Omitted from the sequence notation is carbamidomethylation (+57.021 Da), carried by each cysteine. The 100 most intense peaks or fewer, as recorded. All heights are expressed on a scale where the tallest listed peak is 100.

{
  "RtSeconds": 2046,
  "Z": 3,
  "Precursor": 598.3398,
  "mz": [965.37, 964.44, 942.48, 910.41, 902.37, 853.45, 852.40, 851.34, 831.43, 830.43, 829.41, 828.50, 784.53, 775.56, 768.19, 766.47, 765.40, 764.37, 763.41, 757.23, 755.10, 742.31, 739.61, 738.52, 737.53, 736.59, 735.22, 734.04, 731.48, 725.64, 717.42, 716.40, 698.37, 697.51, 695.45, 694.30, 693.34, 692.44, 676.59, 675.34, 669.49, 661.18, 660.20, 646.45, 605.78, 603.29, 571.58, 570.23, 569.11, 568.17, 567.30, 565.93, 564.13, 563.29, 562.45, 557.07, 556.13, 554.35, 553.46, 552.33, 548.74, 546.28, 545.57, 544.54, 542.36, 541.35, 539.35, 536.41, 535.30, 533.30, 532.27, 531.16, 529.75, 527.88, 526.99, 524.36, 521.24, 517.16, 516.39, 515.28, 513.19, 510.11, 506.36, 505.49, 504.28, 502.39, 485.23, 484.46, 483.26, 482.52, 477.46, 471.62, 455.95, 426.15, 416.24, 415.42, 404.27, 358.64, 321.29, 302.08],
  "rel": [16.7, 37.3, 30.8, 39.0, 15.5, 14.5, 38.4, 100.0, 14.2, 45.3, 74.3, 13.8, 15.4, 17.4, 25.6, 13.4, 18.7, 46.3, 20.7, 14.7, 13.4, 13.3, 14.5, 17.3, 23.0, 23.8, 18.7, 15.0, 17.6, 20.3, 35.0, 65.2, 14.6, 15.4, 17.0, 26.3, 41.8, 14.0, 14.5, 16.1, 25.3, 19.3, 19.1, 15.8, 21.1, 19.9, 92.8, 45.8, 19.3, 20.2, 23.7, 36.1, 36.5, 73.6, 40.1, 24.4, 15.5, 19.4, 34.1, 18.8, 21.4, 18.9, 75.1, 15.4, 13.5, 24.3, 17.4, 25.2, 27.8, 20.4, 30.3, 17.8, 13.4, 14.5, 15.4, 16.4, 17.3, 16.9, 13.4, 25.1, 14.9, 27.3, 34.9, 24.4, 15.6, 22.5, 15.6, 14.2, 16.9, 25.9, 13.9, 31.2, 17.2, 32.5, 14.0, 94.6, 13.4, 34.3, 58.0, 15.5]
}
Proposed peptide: AR(+10)HEVLLISAEQDK(+8)R(+10) - 0.99
Bond coverage: 8 of 14
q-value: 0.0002
Organism: Homo sapiens
Observed mass: 1791.998 Da
Peak labels: 851.34 y7 | 415.42 b7^2 | 829.41 b7 | 716.40 b6 | 321.29 y2 | 764.37 y6 | 830.43 b7 13C | 693.34 y5 | 852.40 y7 13C | 964.44 y8 | 717.42 b6 13C | 358.64 b6^2 | 426.15 y7^2 | 471.62 b8^2 | 942.48 b8 | 515.28 b9^2 | 603.29 b5 | 546.28 y4-H2O | 765.40 y6 13C | 539.35 y9^2 | 965.37 y8 13C | 504.28 b4

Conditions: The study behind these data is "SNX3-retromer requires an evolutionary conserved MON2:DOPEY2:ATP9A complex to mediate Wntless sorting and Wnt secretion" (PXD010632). The biological material was derived from Homo sapiens. Sample details: strain: RPE-1; material: cell lysate; extract: GFP nanotrap immunoprecipitation; silac channels: GFP (light), GFP-SNX3 (medium), GFP-SNX12 (heavy). The enzyme used for digestion was trypsin. Measured on LTQ Orbitrap Velos (CID). Fragments were measured at unit resolution, so match them within 0.5 m/z.